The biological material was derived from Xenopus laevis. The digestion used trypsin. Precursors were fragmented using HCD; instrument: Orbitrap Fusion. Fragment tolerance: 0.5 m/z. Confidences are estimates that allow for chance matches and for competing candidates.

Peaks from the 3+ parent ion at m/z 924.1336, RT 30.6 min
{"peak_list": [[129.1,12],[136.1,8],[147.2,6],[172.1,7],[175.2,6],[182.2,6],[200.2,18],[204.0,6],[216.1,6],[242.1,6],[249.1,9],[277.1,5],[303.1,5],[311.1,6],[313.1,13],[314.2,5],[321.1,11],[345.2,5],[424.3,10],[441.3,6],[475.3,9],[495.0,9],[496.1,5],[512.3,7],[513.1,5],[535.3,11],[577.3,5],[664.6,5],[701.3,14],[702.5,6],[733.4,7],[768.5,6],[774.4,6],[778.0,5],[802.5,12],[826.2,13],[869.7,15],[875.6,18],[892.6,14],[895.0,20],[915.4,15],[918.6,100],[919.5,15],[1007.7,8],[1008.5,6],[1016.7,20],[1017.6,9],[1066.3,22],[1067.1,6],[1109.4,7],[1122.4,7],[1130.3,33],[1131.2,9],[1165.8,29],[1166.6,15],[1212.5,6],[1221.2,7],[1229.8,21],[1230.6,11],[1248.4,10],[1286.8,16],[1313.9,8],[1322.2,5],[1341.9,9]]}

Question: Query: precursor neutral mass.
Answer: By the relation M = (m/z − 1.00728) × 3, M is 2769.379 Da.

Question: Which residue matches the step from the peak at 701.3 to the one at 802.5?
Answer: The step is 101.2; threonine (T) has residue mass 101.0 and matches it.

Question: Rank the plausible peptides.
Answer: QALQAQVDSLRAEKETAETPEQEAK
Match confidence: high
Next best: none close

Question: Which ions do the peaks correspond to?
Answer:
- 147.2: y1+
- 475.3: y4+
- 701.3: y6+
- 802.5: y7+
- 915.4: y16++
- 1016.7: y18++
- 1066.3: y19++
- 1130.3: y20++
- 1165.8: y21++
- 1229.8: y22++
- 200.2: b2+
- 313.1: b3+
- 441.3: b4+
- 512.3: b5+
- 129.1: y1-H2O+
- 1007.7: y18-H2O++
- 182.2: b2-H2O+
- 424.3: b4-NH3+
- 172.1: a2+
- 875.6: b24+++ or y24-H2O+++
- 918.6: precursor-H2O+++
- 702.5: y6+ 13C